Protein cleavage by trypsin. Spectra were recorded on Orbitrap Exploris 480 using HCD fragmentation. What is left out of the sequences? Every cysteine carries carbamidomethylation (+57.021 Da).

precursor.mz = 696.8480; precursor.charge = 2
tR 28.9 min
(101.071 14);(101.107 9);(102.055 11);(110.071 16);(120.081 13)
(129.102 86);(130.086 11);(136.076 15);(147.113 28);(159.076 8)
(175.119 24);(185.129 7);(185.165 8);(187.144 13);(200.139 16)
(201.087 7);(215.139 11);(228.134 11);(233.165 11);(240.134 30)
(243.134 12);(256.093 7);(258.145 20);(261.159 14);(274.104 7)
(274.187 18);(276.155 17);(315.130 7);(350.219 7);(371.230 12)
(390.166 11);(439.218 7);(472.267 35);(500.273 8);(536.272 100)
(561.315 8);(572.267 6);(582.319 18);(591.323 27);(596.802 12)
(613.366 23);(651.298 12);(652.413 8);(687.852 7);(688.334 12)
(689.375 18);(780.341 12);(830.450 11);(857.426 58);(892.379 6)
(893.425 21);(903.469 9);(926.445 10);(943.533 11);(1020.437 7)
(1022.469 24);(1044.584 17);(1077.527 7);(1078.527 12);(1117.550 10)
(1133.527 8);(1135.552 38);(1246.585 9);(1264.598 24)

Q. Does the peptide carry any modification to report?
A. No modification to report.

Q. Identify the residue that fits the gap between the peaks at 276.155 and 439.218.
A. The gap comes to 163.063. The residue that fits is tyrosine (Y), residue mass 163.063.

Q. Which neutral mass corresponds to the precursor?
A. Mass (neutral) 1391.681 Da, computed as (m/z − 1.00728) × 2.

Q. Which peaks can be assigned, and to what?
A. 147.113 (y1) | 276.155 (y2) | 439.218 (y3) | 536.272 (y4) | 651.298 (y5) | 780.341 (y6) | 893.425 (y7) | 1022.469 (y8) | 1135.552 (y9) | 1264.598 (y10) | 258.145 (b2) | 371.230 (b3) | 500.273 (b4) | 857.426 (b7) | 1117.550 (b9) | 1246.585 (b10) | 129.102 (y1-H2O) | 130.086 (y1-NH3) | 240.134 (b2-H2O) | 101.107 (a1) | 688.334 (p-NH3++) | 215.139 (internal-EI-CO) | 243.134 (internal-EI) | 390.166 (internal-PYE) | 102.055 (imm. E) | 136.076 (imm. Y)

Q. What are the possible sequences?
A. KEIELEDPYEK (99%)

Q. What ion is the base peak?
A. Identity of m/z 536.272: y4 - the last 4 residues (PYEK), charge 1+.

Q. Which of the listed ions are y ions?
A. y1, y2, y3, y4, y5, y6, y7, y8, y9 and y10.